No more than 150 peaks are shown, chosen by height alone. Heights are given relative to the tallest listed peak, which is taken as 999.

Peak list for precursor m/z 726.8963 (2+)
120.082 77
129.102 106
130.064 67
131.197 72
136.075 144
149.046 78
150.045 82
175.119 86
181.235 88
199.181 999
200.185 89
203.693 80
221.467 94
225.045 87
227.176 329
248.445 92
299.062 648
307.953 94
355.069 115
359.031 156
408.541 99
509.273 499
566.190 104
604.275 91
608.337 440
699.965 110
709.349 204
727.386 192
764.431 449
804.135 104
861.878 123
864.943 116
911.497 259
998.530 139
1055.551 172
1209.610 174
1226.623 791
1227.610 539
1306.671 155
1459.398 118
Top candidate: LIGNGSFGVVYQAK
P(correct): 99%
Not ruled out: none found
PTMs: none | Calculated mass: 1451.7773 Da | Explained intensity: 57% | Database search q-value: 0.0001 | Neutral mass: 1451.778 Da
Assignments: [(120.082, "Imm-F"), (129.102, "y1-H2O"), (136.075, "Imm-Y"), (199.181, "a2"), (200.185, "a2 isotope"), (227.176, "b2"), (509.273, "y4"), (608.337, "y5"), (764.431, "y7"), (911.497, "y8"), (998.530, "y9"), (1055.551, "y10"), (1209.610, "y12-NH3"), (1226.623, "y12"), (1306.671, "b13")]

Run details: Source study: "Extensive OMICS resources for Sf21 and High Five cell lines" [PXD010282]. Species listed for the study: Spodoptera frugiperda and Trichoplusia ni. Conditions of this sample: strain: High Five; material: cells; extract: tryptic peptides, high pH reversed-phase prefractionated; method: MaxQuant Andromeda peak list, HCD FTMS. For digestion, trypsin was used. Where isotope peaks gave a fragment's charge, it was converted to its singly charged m/z.